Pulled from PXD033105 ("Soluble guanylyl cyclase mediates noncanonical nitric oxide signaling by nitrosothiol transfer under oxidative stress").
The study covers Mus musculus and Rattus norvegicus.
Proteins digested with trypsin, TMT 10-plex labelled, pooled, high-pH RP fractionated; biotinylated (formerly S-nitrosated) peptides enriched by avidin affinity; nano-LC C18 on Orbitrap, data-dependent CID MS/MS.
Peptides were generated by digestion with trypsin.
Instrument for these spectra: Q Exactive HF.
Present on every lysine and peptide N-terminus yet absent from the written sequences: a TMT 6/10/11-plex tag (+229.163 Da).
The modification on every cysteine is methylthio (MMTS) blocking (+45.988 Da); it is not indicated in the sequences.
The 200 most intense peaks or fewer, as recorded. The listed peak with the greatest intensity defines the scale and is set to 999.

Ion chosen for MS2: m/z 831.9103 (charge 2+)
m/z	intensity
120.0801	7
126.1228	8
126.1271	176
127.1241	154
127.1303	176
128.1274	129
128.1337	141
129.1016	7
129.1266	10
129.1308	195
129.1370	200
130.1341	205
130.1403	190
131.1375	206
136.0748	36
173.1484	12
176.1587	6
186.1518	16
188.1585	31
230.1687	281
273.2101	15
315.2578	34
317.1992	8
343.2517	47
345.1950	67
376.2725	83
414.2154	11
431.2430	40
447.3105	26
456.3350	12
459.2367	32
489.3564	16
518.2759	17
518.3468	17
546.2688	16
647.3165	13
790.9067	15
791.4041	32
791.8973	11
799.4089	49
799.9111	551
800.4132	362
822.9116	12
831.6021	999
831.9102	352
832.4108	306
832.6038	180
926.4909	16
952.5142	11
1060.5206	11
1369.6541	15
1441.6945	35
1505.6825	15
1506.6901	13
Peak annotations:
- reporter ion, 126.1228
- reporter ion, 126.1271
- reporter ion, 127.1241
- reporter ion, 127.1303
- reporter ion, 128.1274
- reporter ion, 128.1337
- reporter ion, 129.1266
- reporter ion, 129.1308
- reporter ion, 129.1370
- reporter ion, 130.1341
- reporter ion, 130.1403
- reporter ion, 131.1375
- immonium Y, 136.0748
- whole tag, 230.1687
- a(1)+, 317.1992
- b(1)+, 345.1950
- y(1)+, 376.2725
- a(2)+, 431.2430
- y(2)+, 447.3105
- b(2)+, 459.2367
- a(3)+, 518.2759
- y(3)+, 518.3468
- b(3)+, 546.2688
- b(4)+, 647.3165
- p-CH4SO++, 799.9111
- p-CH4SO++ 13C, 800.4132
- p-H2O++, 822.9116
- p++, 831.9102
- p++ 13C, 832.4108
Peptide candidates:
  DNSTM(+15.99)GYMAAK - likely, 70%
  DNSTMGYM(+15.99)AAK - unlikely, 30%
Measured neutral mass: 1661.806 Da